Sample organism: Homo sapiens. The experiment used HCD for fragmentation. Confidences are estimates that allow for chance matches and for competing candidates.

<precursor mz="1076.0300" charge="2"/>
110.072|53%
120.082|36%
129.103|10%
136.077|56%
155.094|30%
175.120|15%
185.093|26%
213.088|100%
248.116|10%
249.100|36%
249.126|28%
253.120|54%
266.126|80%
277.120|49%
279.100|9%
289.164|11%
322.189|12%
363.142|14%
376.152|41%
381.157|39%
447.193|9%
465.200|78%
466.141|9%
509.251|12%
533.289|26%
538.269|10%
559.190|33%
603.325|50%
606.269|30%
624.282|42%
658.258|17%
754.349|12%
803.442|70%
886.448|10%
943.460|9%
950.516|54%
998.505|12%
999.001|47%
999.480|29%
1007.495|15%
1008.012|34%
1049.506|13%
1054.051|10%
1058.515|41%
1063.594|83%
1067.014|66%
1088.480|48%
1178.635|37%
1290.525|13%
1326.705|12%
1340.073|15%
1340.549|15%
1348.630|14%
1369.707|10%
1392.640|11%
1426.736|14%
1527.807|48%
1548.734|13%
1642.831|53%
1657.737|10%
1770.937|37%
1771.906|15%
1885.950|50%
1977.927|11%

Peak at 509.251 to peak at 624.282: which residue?
Difference 115.031, in line with aspartate (D) (residue mass 115.027).

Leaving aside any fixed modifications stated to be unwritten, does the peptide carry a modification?
Negative.

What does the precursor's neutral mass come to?
2150.045 Da, the result of (m/z minus 1.00728) times 2.

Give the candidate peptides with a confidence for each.
1) HQDKDTTFDLFSISNINR, 0.90

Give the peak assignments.
110.07 -> Imm-H, 120.08 -> Imm-F, 175.12 -> y1, 248.12 -> b2-H2O, 249.10 -> b2-NH3, 249.13 -> internal-TF, 266.13 -> b2, 289.16 -> y2, 363.14 -> b3-H2O, 381.16 -> b3, 465.20 -> internal-DTTF, 509.25 -> b4, 603.33 -> y5, 606.27 -> b5-H2O, 624.28 -> b5, 803.44 -> y7, 943.46 -> y16^2+, 950.52 -> y8, 998.51 -> y17-H2O^2+, 999.00 -> y17-NH3^2+, 1007.50 -> y17^2+, 1063.59 -> y9, 1067.01 -> prec-H2O^2+, 1088.48 -> b9, 1178.64 -> y10, 1348.63 -> b11, 1426.74 -> y12, 1527.81 -> y13, 1548.73 -> b13, 1642.83 -> y14, 1770.94 -> y15, 1885.95 -> y16

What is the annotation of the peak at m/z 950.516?
It is y8 at m/z 950.516: the last 8 residues (FSISNINR), charge 1+.

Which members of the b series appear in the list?
b2, b3, b4, b5, b9, b11 and b13.

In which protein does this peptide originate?
Thrombospondin-2 (THBS2, P35442), residues 20 to 37.

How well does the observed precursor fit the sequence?
Against the calculated m/z of 1076.0269, the error is +2.9 ppm.